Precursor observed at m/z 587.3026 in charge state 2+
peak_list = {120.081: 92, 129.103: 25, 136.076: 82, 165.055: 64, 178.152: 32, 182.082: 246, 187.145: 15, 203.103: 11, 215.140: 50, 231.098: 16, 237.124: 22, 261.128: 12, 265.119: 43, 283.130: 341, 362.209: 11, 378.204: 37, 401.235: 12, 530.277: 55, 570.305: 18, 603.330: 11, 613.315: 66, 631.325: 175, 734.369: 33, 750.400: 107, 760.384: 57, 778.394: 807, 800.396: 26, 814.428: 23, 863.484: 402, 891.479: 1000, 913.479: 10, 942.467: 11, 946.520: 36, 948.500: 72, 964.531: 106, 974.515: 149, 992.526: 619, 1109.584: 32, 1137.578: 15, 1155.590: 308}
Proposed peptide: RMLETFLTY
Estimated probability: 99%
Calculated mass: 1172.5900 Da; Mass error: +0.6 ppm; Share of listed intensity explained: 86%; Precursor neutral mass: 1172.591 Da; Order not shown by the fragments: R1-L3
What each peak is:
- imm F, 120.08
- imm Y, 136.08
- y1, 182.08
- LT-CO internal, 187.15
- ET-CO internal, 203.10
- LT internal, 215.14
- ET internal, 231.10
- y2-H2O, 265.12
- y2, 283.13
- TFL internal, 362.21
- y3-H2O, 378.20
- b3, 401.24
- b4, 530.28
- a5, 603.33
- b5-H2O, 613.32
- b5, 631.33
- a6, 750.40
- b6-H2O, 760.38
- b6, 778.39
- a7, 863.48
- b7, 891.48
- a8, 964.53
- b8-H2O, 974.52
- b8, 992.53

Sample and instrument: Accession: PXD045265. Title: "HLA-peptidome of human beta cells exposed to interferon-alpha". Sample organism: Homo sapiens. Sample details: strain: ECN90 beta-cell line; material: pancreatic beta cells; treatment: interferon-alpha; fraction: even HPLC fractions pool. The experiment did not involve protease digestion of the sample. For these measurements the instrument was Q Exactive HF.